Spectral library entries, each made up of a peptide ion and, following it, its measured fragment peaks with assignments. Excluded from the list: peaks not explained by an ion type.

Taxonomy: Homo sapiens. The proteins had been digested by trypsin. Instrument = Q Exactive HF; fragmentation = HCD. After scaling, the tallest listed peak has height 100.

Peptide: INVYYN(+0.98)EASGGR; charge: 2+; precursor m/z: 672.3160
136.076;69 immonium Y
175.119;29 y1
200.140;12 a2
211.108;14 b2-NH3
228.134;100 b2
327.203;27 b3
447.231;16 y5
576.273;40 y6
691.301;49 y7
854.364;54 y8
1017.428;42 y9
1116.498;24 y10
How sure: 0.99